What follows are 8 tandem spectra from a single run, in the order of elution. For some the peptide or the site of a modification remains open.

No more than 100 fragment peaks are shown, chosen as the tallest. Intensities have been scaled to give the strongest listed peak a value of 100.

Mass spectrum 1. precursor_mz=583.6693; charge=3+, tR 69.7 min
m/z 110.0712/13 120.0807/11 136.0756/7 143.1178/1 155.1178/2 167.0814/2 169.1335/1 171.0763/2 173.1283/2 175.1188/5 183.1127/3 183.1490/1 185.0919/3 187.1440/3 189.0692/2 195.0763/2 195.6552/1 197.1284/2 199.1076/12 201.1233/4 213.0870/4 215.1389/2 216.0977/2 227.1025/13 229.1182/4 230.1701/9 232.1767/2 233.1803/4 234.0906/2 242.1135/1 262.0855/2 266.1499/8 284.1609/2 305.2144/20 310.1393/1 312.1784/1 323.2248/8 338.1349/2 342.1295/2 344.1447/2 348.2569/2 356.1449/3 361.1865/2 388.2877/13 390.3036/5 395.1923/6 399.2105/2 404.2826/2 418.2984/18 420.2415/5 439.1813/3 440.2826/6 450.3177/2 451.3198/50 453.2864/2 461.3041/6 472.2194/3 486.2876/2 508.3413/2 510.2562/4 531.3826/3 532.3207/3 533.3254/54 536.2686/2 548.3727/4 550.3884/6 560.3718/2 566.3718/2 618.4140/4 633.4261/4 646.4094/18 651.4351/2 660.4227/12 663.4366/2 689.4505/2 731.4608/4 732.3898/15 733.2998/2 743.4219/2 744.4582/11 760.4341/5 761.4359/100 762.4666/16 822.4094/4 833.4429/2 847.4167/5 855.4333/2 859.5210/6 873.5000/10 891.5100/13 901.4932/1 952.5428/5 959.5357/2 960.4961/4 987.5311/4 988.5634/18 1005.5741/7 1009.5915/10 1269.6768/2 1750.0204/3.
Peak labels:
- y1, 451.3198
- y2, 550.3884
- y3, 651.4351
- y4, 762.4666
- y5, 891.5100
- y6, 988.5634
- b1, 418.2984
- b2, 533.3254
- b3, 646.4094
- b4, 761.4359
- b6, 987.5311
- y3-H2O, 633.4261
- y4-H2O, 744.4582
- y5-H2O, 873.5000
- b4-H2O, 743.4219
- a1, 390.3036
- a3, 618.4140
- a6, 959.5357
- int TV-CO, 173.1283
- int TV-H2O, 183.1127
- int DP-CO, 185.0919
- int PE-CO, 199.1076
- int TV, 201.1233
- int DP, 213.0870
- int PE, 227.1025
- int DI, 229.1182
- int PEE[Dehydrated], 338.1349
- int DPE, 342.1295
- int DID, 344.1447
- int PEE[Dehydrated]T, 439.1813
- whole tag, 305.2144
Sequence: [TMTpro]-IDIDPEE[Dehydrated]TVK[TMTpro], 0.50 or [TMTpro]-IDIDPEET[Dehydrated]VK[TMTpro], 0.40

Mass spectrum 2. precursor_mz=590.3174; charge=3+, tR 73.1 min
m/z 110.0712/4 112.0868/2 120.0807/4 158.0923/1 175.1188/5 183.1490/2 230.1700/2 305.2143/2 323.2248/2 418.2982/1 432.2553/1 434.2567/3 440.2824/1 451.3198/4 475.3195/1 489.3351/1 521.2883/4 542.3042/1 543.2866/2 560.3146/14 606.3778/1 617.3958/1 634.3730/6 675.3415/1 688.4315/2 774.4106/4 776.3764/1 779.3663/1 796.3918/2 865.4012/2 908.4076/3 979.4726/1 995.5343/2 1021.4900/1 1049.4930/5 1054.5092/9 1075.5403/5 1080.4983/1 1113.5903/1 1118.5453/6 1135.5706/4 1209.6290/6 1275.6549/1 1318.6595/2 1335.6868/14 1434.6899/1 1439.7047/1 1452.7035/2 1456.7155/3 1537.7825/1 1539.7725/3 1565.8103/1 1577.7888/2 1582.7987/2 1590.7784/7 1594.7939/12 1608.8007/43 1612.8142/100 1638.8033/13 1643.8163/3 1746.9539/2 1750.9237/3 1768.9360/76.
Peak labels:
- y1, 175.1188
- y4, 432.2553
- y5, 560.3146
- y6, 675.3415
- y7, 774.4106
- y10, 1135.5706
- y12, 1335.6868
- b1, 434.2567
- b2, 521.2883
- b3, 634.3730
- b6, 995.5343
- b8, 1209.6290
- y1-NH3, 158.0923
- y5-H2O, 542.3042
- y5-NH3, 543.2866
- y8-NH3, 908.4076
- y9-NH3, 1021.4900
- y10-NH3, 1118.5453
- y12-NH3, 1318.6595
- b12-NH3, 1577.7888
- a3, 606.3778
- precursor, 1768.9360
- imm(R-NH3), 112.0868
- whole tag, 305.2143
Sequence: [TMTpro]-ESLPIEVDQLSGR, carrying a sodium ion in place of a proton (+21.982 Da) at an undetermined site, 0.90

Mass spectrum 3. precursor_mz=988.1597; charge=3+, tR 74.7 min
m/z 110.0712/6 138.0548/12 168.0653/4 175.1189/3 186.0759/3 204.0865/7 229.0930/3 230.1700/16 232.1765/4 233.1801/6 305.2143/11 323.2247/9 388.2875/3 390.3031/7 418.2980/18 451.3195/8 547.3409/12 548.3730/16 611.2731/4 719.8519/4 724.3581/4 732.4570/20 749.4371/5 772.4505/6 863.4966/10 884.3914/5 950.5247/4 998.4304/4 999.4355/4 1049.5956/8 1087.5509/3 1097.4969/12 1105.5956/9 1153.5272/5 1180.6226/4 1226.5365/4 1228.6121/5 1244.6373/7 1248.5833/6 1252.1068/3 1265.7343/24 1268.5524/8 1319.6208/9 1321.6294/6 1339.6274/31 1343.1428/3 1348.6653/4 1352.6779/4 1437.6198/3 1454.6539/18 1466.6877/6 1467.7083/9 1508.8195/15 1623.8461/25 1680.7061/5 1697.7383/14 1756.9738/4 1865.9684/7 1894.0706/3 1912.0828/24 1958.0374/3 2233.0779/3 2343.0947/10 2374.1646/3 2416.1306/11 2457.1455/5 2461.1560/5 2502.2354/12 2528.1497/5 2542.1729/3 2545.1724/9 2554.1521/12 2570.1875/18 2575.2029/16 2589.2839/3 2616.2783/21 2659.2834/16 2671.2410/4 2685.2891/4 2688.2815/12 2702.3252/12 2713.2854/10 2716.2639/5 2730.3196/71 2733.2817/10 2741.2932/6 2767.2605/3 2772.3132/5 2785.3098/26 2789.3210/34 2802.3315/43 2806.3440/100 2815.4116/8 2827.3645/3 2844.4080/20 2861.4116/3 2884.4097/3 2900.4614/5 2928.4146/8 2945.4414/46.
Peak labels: none made
Sequence: unidentified

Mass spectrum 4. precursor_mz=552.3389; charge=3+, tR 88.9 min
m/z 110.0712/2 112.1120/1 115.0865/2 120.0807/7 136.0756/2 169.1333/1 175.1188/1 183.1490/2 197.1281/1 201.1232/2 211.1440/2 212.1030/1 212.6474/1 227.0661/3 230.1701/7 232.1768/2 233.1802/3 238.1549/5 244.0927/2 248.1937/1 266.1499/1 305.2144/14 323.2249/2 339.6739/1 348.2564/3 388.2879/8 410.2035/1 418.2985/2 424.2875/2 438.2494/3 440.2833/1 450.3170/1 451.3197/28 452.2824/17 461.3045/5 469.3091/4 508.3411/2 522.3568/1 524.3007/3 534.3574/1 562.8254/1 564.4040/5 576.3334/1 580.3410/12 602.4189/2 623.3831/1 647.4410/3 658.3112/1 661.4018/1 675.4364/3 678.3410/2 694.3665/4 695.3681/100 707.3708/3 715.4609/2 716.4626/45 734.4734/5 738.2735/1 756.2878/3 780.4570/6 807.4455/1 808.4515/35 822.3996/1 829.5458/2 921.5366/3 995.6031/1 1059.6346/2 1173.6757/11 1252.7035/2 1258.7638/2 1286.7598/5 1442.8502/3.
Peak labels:
- y1, 451.3197
- y2, 564.4040
- y3, 647.4410
- y4, 734.4734
- b1, 452.2824
- b2, 580.3410
- b3, 695.3681
- b4, 808.4515
- b5, 921.5366
- y4-H2O, 716.4626
- y5-H2O, 829.5458
- b3-NH3, 678.3410
- a4, 780.4570
- int T[Dehydrated]I-CO, 169.1333
- int T[Dehydrated]I, 197.1281
- int IS, 201.1232
- int QD, 244.0927
- imm(F), 120.0807
- whole tag, 305.2144
Sequence: [TMTpro]-FQDLIST[Dehydrated]IK[TMTpro], 0.75 or [TMTpro]-FQDLIS[Dehydrated]TIK[TMTpro], 0.15

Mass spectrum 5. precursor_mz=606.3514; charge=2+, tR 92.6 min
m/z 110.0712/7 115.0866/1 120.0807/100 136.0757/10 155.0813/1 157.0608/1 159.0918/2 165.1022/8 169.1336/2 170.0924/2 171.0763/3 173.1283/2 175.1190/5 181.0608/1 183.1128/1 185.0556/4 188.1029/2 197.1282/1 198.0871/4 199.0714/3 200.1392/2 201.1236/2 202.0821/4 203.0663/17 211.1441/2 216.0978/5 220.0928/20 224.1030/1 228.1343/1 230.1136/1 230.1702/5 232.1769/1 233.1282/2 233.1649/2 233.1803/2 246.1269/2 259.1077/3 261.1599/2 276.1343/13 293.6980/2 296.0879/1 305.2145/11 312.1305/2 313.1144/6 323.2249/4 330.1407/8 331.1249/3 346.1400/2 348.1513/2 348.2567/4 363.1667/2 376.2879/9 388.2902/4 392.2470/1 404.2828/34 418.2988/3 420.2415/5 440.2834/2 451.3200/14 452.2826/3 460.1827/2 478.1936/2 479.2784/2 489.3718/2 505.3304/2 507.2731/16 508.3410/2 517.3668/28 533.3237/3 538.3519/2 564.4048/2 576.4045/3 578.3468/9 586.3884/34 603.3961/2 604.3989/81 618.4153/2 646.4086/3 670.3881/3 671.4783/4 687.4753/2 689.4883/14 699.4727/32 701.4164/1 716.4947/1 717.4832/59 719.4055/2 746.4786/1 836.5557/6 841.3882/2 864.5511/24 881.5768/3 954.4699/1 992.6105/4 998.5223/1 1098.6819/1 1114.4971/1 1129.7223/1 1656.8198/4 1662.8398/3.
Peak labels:
- y2, 220.0928
- y3, 348.1513
- b1, 404.2828
- b2, 517.3668
- b3, 604.3989
- b4, 717.4832
- b5, 864.5511
- b6, 992.6105
- y2-H2O, 202.0821
- y2-NH3, 203.0663
- y3-H2O, 330.1407
- y3-NH3, 331.1249
- y4-NH3, 478.1936
- b3-H2O, 586.3884
- b4-H2O, 699.4727
- a1, 376.2879
- a2, 489.3718
- a3, 576.4045
- a4, 689.4883
- a5, 836.5557
- int IS-CO, 173.1283
- int IS-H2O, 183.1128
- int QS-CO, 188.1029
- int QS-H2O, 198.0871
- int IS, 201.1236
- int QS, 216.0978
- int IF-CO, 233.1649
- int IF, 261.1599
- int FQ, 276.1343
- int FQS, 363.1667
- imm(F), 120.0807
- whole tag, 305.2145
Sequence: [TMTpro]-VISIFQSN, 0.99

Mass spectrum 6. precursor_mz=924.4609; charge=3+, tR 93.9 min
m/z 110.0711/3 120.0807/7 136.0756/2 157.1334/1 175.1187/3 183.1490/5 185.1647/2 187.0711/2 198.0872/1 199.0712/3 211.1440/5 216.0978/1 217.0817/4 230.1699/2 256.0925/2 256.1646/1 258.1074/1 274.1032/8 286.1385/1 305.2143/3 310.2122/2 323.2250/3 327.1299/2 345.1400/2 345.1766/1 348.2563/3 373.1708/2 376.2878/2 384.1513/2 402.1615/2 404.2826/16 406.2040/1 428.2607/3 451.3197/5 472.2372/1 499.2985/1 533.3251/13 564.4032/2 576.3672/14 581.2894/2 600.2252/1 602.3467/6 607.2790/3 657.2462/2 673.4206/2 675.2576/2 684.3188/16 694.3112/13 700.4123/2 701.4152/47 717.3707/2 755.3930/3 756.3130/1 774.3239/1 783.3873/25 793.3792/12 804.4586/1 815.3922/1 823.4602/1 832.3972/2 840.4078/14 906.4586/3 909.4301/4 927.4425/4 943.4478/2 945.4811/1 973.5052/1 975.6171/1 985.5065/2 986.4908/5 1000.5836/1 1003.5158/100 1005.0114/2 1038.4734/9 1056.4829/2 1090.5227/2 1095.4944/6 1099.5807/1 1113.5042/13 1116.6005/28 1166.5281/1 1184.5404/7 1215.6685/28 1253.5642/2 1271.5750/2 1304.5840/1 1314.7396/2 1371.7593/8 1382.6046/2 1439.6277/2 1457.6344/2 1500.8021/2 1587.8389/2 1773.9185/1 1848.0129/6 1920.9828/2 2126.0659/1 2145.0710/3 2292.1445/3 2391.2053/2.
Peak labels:
- y1, 175.1187
- y4, 406.2040
- y6, 607.2790
- y7, 694.3112
- y8, 793.3792
- y9, 906.4586
- y10, 1003.5158
- y11, 1116.6005
- y12, 1215.6685
- y13, 1314.7396
- y14, 1371.7593
- y15, 1500.8021
- y16, 1587.8389
- b1, 404.2826
- b2, 533.3251
- b3, 684.3188
- b4, 783.3873
- b5, 840.4078
- b6, 927.4425
- b7, 1056.4829
- b8, 1113.5042
- b9, 1184.5404
- b10, 1271.5750
- b12, 1457.6344
- y10-H2O, 985.5065
- y10-NH3, 986.4908
- y11-NH3, 1099.5807
- b6-H2O, 909.4301
- b7-H2O, 1038.4734
- b8-H2O, 1095.4944
- b9-H2O, 1166.5281
- b10-H2O, 1253.5642
- b11-H2O, 1382.6046
- b12-H2O, 1439.6277
- a1, 376.2878
- a4, 755.3930
- int LP-CO, 183.1490
- int EG, 187.0711
- int GAS-H2O, 198.0872
- int SE-H2O, 199.0712
- int LP, 211.1440
- int GAS, 216.0978
- int SE, 217.0817
- int GSE-H2O, 256.0925
- int GVV, 256.1646
- int EGA, 258.1074
- int GSE, 274.1032
- int EGV, 286.1385
- int VLP, 310.2122
- int SEGA, 345.1400
- int VGSE, 373.1708
- whole tag, 305.2143
Sequence: [TMTpro]-VEC[Trioxidation]VGSEGASEGVVLPLVSSNSGSR, 0.90

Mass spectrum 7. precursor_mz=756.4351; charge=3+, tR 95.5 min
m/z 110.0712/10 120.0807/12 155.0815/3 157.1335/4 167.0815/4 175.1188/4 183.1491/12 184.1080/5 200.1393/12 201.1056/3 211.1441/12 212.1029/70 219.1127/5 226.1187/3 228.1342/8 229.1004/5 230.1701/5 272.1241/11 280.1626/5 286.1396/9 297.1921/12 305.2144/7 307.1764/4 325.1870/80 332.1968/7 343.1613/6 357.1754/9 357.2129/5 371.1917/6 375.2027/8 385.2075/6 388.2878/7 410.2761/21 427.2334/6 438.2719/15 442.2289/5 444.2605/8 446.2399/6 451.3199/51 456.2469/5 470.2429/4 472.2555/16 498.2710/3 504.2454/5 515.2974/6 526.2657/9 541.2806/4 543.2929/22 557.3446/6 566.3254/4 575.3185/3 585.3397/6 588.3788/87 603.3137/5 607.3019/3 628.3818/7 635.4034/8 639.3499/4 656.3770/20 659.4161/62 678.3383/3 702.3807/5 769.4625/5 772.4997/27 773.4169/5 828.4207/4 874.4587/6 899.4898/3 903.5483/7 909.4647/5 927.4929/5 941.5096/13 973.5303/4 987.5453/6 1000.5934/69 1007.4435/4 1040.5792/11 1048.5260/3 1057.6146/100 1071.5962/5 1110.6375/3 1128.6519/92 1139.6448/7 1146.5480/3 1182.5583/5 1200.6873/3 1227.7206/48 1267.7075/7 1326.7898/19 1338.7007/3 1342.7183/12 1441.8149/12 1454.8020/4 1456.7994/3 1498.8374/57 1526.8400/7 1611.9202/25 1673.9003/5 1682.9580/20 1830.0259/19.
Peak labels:
- y1, 451.3199
- y2, 588.3788
- y3, 659.4161
- y4, 772.4997
- y5, 903.5483
- y6, 1000.5934
- y7, 1057.6146
- y8, 1128.6519
- y9, 1227.7206
- y10, 1326.7898
- y11, 1441.8149
- y12, 1498.8374
- y13, 1611.9202
- y14, 1682.9580
- y15, 1830.0259
- b2, 211.1441
- b3, 325.1870
- b4, 438.2719
- b5, 585.3397
- b6, 656.3770
- b7, 769.4625
- b9, 941.5096
- b10, 1040.5792
- b11, 1139.6448
- b13, 1267.7075
- b3-H2O, 307.1764
- b6-NH3, 639.3499
- a2, 183.1491
- a3, 297.1921
- a4, 410.2761
- a5, 557.3446
- a6, 628.3818
- int GP, 155.0815
- int PN-CO, 184.1080
- int NI-CO, 200.1393
- int PM-CO, 201.1056
- int PN, 212.1029
- int FA, 219.1127
- int AGP, 226.1187
- int NI, 228.1342
- int PM, 229.1004
- int GDV, 272.1241
- int IGD, 286.1396
- int IFA, 332.1968
- int AIGD, 357.1754
- int GDVV, 371.1917
- int NIF, 375.2027
- int IGDV, 385.2075
- int NIFA, 446.2399
- int PNIF, 472.2555
- int PNIFA, 543.2929
- imm(H), 110.0712
- imm(F), 120.0807
- whole tag, 305.2144
Sequence: IPNIFAIGDVVAGPMLAHK[TMTpro], 0.99

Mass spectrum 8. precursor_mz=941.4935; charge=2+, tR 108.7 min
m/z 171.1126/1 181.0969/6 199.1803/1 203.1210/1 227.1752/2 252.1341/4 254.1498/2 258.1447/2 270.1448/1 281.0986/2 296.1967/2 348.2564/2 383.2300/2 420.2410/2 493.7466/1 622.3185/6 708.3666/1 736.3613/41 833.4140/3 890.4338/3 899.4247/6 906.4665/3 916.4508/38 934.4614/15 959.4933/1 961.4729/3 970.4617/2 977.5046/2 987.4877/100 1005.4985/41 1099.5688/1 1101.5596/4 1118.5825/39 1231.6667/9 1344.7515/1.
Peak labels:
- y2, 281.0986
- b1, 420.2410
- b3, 622.3185
- b4, 736.3613
- b5, 833.4140
- b6, 934.4614
- b7, 1005.4985
- b8, 1118.5825
- b9, 1231.6667
- b10, 1344.7515
- b6-H2O, 916.4508
- b7-H2O, 987.4877
- b8-NH3, 1101.5596
- a4, 708.3666
- a6, 906.4665
- a7, 977.5046
- int AV, 171.1126
- int LL-CO, 199.1803
- int LL, 227.1752
- int PTA-H2O, 252.1341
- int SAV, 258.1447
- int PTA, 270.1448
- int PTAL, 383.2300
Sequence: [TMTpro]-DMANPTALLLSAVMM, 0.99

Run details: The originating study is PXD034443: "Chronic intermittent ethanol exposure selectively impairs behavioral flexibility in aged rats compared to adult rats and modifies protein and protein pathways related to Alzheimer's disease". Organism: Rattus norvegicus. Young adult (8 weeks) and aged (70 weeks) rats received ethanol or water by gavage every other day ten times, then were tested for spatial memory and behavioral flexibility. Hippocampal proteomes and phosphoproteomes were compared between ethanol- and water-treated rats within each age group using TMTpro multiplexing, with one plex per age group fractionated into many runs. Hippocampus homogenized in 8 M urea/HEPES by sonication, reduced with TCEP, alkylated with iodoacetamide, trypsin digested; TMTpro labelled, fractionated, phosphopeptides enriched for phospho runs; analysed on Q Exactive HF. The sample: material: hippocampus; time: young adult (8 weeks old at start); tmt mix: ethanol gavage and water gavage rats; fraction: 17. The protease used was trypsin. The mass spectrometer used for acquisition was Q Exactive HF.